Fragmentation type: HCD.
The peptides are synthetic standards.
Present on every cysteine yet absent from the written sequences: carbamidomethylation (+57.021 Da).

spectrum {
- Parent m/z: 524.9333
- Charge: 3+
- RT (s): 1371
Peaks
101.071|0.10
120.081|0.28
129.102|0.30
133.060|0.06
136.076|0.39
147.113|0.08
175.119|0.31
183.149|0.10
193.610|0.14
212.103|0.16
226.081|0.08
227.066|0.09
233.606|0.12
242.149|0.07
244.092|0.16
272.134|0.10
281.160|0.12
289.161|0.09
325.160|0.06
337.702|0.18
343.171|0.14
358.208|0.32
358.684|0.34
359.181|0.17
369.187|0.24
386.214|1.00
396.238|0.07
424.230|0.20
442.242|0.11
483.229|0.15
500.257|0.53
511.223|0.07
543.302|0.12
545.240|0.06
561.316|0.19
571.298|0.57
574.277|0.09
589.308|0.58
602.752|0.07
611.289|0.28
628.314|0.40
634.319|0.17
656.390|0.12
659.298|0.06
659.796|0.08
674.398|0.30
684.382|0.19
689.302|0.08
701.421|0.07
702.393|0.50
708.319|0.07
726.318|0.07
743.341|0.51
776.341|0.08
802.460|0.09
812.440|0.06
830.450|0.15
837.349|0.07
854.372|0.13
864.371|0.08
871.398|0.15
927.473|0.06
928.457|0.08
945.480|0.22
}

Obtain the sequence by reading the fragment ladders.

The precursor appears at m/z 524.9333 with charge 3+; its neutral mass is 1571.778 Da.

In the y series, reading runs from the C-terminus and begins at water plus a proton (19.018):
y1 175.119: +156.101 = R
y2 289.161: +114.042 = N
y3 386.214: +97.053 = P
y4 500.257: +114.043 = N
y5 628.314: +128.057 = Q
y6 743.341: +115.027 = D
y7 871.398: +128.057 = Q
Whole peptide (MH+) minus the last y ion: 701.39 = a gap (residues unknown)

b series from the N-terminal end, starting value H+ (1.007):
b? 343.171: +342.164 = a gap, perhaps R + W
b? 442.242: +99.071 = V
b? 589.308: +147.066 = F
b? 702.393: +113.085 = L/I
b? 830.450: +128.057 = Q
b? 945.480: +115.030 = D

Sequence with mass gaps: [gap 342.164]VFLQDQNPNR. L is written for L/I.

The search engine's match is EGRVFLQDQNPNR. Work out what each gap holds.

342.164: EGR, 342.165 by calculation
Total: 1571.780 Da calculated, 1571.778 Da from the precursor.

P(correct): 99%
Ion assignments: imm. Q at 101.071, imm. F at 120.081, y1 at 175.119, y3^2 at 193.610, int NP at 212.103, int LQ at 242.149, int QD at 244.092, y2-NH3 at 272.134, y2 at 289.161, b3-H2O at 325.160, b3 at 343.171, y3-NH3 at 369.187, y3 at 386.214, b4-H2O at 424.230, b4 at 442.242, y4-NH3 at 483.229, y4 at 500.257, a5 at 561.316, b5-H2O at 571.298, b5 at 589.308, y5-NH3 at 611.289, y5 at 628.314, a6 at 674.398, b6-H2O at 684.382, b6 at 702.393, y6-NH3 at 726.318, y6 at 743.341, a7 at 802.460, b7-H2O at 812.440, b7 at 830.450, y7-NH3 at 854.372, y7 at 871.398, b8-H2O at 927.473, b8-NH3 at 928.457, b8 at 945.480